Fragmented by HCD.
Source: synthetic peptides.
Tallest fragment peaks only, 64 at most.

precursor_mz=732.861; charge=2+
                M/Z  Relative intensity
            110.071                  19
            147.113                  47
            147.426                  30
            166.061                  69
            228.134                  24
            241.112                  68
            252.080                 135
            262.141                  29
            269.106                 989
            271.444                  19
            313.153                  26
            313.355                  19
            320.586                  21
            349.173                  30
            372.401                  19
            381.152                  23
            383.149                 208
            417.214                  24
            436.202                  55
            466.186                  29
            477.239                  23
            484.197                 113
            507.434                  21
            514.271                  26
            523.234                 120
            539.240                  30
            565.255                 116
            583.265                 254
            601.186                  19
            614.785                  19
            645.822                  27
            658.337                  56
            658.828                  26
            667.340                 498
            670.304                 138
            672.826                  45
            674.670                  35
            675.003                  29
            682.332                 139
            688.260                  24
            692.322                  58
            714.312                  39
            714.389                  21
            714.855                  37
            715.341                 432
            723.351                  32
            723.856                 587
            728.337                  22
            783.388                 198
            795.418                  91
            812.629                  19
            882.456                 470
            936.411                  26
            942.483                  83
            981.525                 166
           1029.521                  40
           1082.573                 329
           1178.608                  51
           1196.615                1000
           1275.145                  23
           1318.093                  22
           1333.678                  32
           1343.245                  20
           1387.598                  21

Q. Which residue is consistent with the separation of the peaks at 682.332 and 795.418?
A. Gap: 113.086 | Match: leucine or isoleucine (L/I) | Residue mass: 113.084

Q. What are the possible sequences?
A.
* MHNTVVLFSSSDK [0.99]

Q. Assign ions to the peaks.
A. 1196.615 [y11]; 269.106 [b2]; 723.856 [parent-H2O(2+)]; 667.340 [y12(2+)]; 882.456 [y8]; 1082.573 [y10]; 583.265 [b5]; 383.149 [b3]; 783.388 [y7]; 981.525 [y9]; 682.332 [b6]; 670.304 [y6]; 523.234 [y5]; 565.255 [b5-H2O]; 484.197 [b4]; 795.418 [b7]; 942.483 [b8]; 241.112 [a2]; 658.337 [y12-H2O(2+)]; 436.202 [y4]; 1178.608 [y11-H2O]; 147.113 [y1]; 1029.521 [b9]; 1333.678 [y12]; 349.173 [y3]; 466.186 [b4-H2O]; 262.141 [y2]; 658.828 [y12-NH3(2+)]; 110.071 [imm(H)]

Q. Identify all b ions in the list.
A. b2, b3, b4, b5, b6, b7, b8 and b9.

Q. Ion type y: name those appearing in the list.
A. y1, y2, y3, y4, y5, y6, y7, y8, y9, y10, y11 and y12.

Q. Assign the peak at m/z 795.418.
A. The peak at m/z 795.418 is the ion b7, which here means the first 7 residues (MHNTVVL), charge 1+.